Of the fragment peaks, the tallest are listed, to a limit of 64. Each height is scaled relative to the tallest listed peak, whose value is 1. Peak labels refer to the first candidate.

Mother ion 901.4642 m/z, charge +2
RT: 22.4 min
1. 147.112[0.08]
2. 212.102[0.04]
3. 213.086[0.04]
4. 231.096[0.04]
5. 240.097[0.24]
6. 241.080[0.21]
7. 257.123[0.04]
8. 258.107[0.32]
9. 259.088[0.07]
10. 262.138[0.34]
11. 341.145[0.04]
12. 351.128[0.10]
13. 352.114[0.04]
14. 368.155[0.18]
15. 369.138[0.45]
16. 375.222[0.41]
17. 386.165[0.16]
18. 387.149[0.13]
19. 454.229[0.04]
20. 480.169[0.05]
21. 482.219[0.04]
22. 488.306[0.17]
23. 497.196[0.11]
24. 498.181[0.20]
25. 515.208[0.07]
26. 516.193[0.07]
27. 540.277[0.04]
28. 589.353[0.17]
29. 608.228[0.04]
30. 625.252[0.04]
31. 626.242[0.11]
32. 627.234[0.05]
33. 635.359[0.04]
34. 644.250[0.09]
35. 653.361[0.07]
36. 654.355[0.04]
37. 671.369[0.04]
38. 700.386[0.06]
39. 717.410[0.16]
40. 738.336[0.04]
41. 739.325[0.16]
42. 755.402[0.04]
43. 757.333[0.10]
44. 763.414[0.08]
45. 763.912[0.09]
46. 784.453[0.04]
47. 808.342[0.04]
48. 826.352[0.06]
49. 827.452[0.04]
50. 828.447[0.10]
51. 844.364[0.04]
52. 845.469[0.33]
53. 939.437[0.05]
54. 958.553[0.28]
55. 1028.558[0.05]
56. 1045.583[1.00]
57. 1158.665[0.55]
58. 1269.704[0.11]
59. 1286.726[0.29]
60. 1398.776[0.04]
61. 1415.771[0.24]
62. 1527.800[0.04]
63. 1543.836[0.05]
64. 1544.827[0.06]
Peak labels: 147.112 -> y1+ | 262.138 -> y2+ | 375.222 -> y3+ | 488.306 -> y4+ | 589.353 -> y5+ | 717.410 -> y6+ | 845.469 -> y7+ | 958.553 -> y8+ | 1045.583 -> y9+ | 1158.665 -> y10+ | 1286.726 -> y11+ | 1415.771 -> y12+ | 258.107 -> b2+ | 387.149 -> b3+ | 516.193 -> b4+ | 644.250 -> b5+ | 757.333 -> b6+ | 844.364 -> b7+ | 700.386 -> y6-NH3+ | 827.452 -> y7-H2O+ | 828.447 -> y7-NH3+ | 1028.558 -> y9-NH3+ | 1269.704 -> y11-NH3+ | 635.359 -> y11-NH3++ | 240.097 -> b2-H2O+ | 241.080 -> b2-NH3+ | 369.138 -> b3-H2O+ | 498.181 -> b4-H2O+ | 626.242 -> b5-H2O+ | 739.325 -> b6-H2O+ | 826.352 -> b7-H2O+ | 939.437 -> b8-H2O+ | 257.123 -> int QQ | 515.208 -> int QQ(+0.98)EQ
Putative IDs:
1. EQQ(+0.98)EQLSLQQTIIDK, 0.95
PTMs: deamidation on Q3
Monoisotopic mass: 1800.9105 Da
Share of listed intensity explained: 79%
Cleavages seen: 13 of 14
From protein: TRAF family member-associated NF-kappa-B activator (TANK, Q92844)
Location: 43-57
Neutral mass: 1800.914 Da
Order not fixed by the main ion series: E1-Q2

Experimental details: The sample was prepared from Homo sapiens. Experimental condition: strain: HEK293T; material: virus-like particles; genotype: GAG-TANK bait. Protein cleavage by trypsin. Acquired with HCD fragmentation.